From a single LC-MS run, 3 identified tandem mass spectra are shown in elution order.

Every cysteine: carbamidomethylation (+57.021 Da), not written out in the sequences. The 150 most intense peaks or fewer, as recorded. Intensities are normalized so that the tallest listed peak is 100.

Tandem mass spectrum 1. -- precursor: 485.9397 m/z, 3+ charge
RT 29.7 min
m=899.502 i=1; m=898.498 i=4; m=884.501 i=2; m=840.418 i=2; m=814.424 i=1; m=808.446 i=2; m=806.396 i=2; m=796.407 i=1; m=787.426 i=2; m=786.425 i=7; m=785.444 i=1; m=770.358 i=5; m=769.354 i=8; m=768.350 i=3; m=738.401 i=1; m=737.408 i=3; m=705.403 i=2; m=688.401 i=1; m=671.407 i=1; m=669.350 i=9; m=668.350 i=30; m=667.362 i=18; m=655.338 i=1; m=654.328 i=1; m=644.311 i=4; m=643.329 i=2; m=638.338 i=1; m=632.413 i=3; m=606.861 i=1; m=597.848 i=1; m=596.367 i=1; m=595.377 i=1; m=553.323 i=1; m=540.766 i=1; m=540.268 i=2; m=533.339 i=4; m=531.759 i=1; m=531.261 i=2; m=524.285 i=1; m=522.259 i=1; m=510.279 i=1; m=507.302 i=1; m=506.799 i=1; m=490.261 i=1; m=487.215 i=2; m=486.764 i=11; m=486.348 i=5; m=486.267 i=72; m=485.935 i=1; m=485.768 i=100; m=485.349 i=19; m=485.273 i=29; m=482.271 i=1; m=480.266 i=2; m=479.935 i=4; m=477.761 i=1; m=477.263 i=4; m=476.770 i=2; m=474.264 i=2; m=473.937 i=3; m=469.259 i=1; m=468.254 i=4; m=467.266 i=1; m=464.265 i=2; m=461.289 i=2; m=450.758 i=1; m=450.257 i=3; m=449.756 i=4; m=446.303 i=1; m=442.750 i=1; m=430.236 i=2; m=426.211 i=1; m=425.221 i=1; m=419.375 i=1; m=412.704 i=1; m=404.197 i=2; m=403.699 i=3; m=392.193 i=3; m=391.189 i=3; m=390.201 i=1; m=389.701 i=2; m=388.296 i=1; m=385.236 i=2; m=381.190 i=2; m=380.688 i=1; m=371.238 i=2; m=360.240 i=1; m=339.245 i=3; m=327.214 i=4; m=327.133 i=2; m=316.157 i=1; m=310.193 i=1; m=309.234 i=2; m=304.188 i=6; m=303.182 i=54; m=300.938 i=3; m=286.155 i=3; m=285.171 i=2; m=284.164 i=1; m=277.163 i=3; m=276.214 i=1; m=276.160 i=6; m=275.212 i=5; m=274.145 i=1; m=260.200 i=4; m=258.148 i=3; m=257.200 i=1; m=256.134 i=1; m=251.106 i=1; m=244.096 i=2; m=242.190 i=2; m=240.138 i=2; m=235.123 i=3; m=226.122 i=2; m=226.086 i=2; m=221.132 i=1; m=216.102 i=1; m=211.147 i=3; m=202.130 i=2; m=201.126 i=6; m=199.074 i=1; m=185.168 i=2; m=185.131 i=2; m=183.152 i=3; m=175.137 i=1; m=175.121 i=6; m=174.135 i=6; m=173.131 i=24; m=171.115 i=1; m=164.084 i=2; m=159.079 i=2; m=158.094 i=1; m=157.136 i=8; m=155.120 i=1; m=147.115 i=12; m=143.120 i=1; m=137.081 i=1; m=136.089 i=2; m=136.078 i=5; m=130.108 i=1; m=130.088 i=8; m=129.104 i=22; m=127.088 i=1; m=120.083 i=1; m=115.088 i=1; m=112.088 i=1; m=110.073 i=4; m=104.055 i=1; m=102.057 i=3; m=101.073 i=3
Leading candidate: ENTVKN[+0.9840]HVSSVLK
Probability: 90%
Calculated monoisotopic mass: 1454.7729 Da
Bonds covered: 9 of 12
Species: Brochothrix thermosphacta
Stretches of unproven order: E1-N2, T3-V4, S10-V11
Annotated peaks: 129.104 y(1)-18 | 147.115 y(1) | 130.088 y(1)-17 | 533.339 y(5) | 479.935 prec-18^3+ | 110.073 H immonium | 260.200 y(2) | 102.057 a(1) | 632.413 y(6) | 403.699 b(7)-18^2+ | 480.266 prec-18^3+ M+1 | 385.236 y(7)^2+ | 226.086 b(2)-18 | 540.268 b(10)-18^2+ | 327.133 b(3)-18 | 244.096 b(2) | 806.396 b(7)-18 | 242.190 y(2)-18 | 404.197 b(7)-18^2+ M+1 | 884.501 y(8) | 485.935 prec^3+ | 506.799 y(9)^2+ | 606.861 y(11)^2+ | 412.704 b(7)^2+ | 130.108 y(1)-18 M+1 | 507.302 y(9)^2+ M+1 | 442.750 y(8)^2+ | 216.102 a(2) | 540.766 b(10)-18^2+ M+1 | 597.848 y(11)-18^2+ | 446.303 y(4)

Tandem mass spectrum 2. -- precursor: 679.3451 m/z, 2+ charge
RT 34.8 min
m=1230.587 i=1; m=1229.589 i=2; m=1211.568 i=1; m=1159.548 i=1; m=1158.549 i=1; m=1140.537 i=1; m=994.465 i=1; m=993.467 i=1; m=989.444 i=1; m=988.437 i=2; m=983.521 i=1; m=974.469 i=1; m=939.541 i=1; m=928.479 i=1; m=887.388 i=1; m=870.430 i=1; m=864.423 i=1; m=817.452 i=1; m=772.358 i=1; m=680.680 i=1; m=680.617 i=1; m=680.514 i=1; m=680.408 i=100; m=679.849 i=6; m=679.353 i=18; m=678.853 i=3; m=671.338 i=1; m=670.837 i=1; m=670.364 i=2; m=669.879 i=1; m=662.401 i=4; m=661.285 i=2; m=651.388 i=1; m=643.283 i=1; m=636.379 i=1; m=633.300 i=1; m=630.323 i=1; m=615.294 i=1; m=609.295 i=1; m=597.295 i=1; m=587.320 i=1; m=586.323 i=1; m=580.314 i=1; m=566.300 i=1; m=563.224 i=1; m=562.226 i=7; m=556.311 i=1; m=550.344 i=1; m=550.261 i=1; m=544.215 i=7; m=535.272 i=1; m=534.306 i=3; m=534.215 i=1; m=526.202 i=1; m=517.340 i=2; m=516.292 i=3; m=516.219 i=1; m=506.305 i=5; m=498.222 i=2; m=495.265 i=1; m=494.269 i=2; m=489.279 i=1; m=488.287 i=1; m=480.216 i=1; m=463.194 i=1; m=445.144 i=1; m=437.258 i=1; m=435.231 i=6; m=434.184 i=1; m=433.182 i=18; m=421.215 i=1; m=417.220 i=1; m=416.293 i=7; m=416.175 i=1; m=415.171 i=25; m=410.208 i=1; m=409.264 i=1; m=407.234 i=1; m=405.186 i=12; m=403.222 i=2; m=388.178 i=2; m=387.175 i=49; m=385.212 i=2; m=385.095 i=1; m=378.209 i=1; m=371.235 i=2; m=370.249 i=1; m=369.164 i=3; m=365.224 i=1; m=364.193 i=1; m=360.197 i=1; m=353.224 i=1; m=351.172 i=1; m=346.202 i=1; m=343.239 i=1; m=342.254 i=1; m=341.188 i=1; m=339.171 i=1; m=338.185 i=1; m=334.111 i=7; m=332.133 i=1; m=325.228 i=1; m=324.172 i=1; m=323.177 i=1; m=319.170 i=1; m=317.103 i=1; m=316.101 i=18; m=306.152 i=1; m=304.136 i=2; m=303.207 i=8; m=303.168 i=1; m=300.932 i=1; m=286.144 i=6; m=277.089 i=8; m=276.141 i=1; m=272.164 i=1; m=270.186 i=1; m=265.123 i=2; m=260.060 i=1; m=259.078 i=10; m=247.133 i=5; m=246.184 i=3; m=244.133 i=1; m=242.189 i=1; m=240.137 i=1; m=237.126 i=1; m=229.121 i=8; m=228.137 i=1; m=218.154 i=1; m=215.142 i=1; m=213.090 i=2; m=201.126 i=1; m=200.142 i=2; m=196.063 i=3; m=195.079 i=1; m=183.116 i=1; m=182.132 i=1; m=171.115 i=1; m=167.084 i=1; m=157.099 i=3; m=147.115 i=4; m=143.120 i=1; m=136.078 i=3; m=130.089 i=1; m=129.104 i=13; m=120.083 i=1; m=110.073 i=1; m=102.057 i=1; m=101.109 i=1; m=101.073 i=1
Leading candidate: KAGITDYN[+0.9840]EFAK
Probability: 90%
Calculated monoisotopic mass: 1356.6561 Da
Bonds covered: 10 of 11
Stretches of unproven order: G3-I4
Annotated peaks: 129.104 y(1)-18 | 147.115 y(1) | 136.078 Y immonium | 494.269 y(4) | 988.437 y(8) | 1229.589 y(11) | 200.142 b(2) | 1158.549 y(10) | 130.089 y(1)-17 | 670.837 prec-17^2+ | 772.358 y(6) | 120.083 F immonium | 218.154 y(2) | 353.224 b(4)-17 | 993.467 b(9) | 183.116 b(2)-17 | 365.224 y(3) | 864.423 b(8) | 609.295 y(5) | 342.254 a(4) | 615.294 y(11)^2+ | 370.249 b(4) | 1230.587 y(11) M+1 | 1211.568 b(11) | 1159.548 y(10) M+1 | 586.323 b(6) | 989.444 y(8) M+1 | 102.057 E immonium | 1140.537 b(10) | 994.465 b(9) M+1 | 240.137 b(3)-17 | 887.388 y(7) | 182.132 b(2)-18 | 671.338 prec-17^2+ M+1 | 101.109 a(1) | 201.126 y(2)-17

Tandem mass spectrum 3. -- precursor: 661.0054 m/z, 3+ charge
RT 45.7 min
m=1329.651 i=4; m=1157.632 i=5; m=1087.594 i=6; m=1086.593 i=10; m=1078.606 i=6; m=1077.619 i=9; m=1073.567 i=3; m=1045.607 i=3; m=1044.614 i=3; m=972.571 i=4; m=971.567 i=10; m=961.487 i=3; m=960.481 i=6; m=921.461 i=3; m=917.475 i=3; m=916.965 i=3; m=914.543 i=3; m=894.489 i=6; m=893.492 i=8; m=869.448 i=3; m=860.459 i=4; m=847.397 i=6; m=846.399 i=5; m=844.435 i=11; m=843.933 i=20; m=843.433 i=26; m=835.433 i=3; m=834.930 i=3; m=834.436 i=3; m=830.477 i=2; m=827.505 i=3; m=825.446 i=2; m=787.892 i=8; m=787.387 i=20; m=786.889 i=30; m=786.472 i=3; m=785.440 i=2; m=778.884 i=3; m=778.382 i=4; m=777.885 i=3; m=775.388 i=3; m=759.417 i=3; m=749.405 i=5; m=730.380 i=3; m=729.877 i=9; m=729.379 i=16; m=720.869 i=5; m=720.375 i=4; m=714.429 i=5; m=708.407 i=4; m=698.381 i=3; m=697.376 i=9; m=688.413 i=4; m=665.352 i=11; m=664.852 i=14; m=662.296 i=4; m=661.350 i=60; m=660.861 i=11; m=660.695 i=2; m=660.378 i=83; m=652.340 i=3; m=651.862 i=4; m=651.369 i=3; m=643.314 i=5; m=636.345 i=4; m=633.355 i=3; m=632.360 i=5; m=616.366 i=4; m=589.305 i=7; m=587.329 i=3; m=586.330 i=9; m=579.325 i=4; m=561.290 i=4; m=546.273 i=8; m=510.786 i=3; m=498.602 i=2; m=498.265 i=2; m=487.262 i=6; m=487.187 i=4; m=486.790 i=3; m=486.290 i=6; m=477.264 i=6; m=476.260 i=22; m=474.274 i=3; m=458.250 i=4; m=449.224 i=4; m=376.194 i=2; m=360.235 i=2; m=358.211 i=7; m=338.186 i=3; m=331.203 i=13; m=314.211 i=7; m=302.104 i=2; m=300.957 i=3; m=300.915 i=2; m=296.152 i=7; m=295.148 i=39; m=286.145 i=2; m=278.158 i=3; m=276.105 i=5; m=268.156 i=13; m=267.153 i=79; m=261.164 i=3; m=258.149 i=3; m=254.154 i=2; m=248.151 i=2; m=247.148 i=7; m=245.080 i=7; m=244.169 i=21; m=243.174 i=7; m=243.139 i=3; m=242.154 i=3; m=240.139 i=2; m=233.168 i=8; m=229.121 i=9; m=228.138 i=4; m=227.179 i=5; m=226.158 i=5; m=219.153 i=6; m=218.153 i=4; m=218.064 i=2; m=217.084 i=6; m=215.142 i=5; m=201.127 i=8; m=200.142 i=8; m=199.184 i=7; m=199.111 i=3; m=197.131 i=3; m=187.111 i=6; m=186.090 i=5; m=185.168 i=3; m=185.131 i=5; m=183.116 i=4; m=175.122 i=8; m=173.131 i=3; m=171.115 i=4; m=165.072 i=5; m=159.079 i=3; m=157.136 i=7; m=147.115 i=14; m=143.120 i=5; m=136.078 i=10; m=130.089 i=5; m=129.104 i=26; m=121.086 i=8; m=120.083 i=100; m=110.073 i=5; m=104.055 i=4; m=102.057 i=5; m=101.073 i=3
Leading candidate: FFIDEGNADGSLKVENPK via the M+1 peak
Probability: 99%
Calculated monoisotopic mass: 1978.9636 Da
Bonds covered: 17 of 17
Stretches of unproven order: none
Annotated peaks: 120.083 F immonium | 267.153 a(2) | 295.148 b(2) | 786.889 y(15)^2+ | 843.433 y(16)^2+ | 129.104 y(1)-18 | 244.169 y(2) | 787.387 y(15)^2+ M+1 | 843.933 y(16)^2+ M+1 | 729.379 y(14)^2+ | 147.115 y(1) | 664.852 y(13)^2+ | 268.156 a(2) M+1 | 844.435 y(16)^2+ M+2 | 665.352 y(13)^2+ M+1 | 1086.593 y(10) | 971.567 y(9) | 729.877 y(14)^2+ M+1 | 586.330 y(5) | 229.121 int(ID) | 201.127 int(SL) | 787.892 y(15)^2+ M+2 | 121.086 F immonium M+1 | 233.168 int(FI-28) | 358.211 y(3) | 296.152 b(2) M+1 | 245.080 int(DE) | 486.290 y(9)^2+ | 487.262 y(4) | 1087.594 y(10) M+1 | 217.084 int(DE-28) | 130.089 y(1)-17 | 714.429 y(6) | 1157.632 y(11) | 226.158 y(2)-18 | 102.057 E immonium | 186.090 int(NA) | 720.375 y(14)-18^2+ | 972.571 y(9) M+1 | 183.116 int(SL-18) | 636.345 y(12)^2+ | 778.382 y(15)-17^2+ | 579.325 y(11)^2+ | 916.965 y(17)^2+ | 827.505 y(7) | 778.884 y(15)-17^2+ M+1 | 914.543 y(8) | 173.131 int(SL-28) | 730.380 y(14)^2+ M+2 | 587.329 y(5) M+1 | 258.149 int(GSL) | 261.164 int(FI) | 777.885 y(15)-18^2+ | 917.475 y(17)^2+ M+1 | 486.790 y(9)^2+ M+1 | 376.194 int(FID) | 302.104 int(DEG) | 240.139 int(GSL-18)

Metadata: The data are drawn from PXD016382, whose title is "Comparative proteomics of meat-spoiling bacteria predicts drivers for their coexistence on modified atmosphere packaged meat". The sample: material: bacterial cells; medium: meat simulation medium; time: exponential growth phase. Enzyme used for proteolysis: trypsin. Recorded with HCD fragmentation (instrument: Q Exactive HF-X).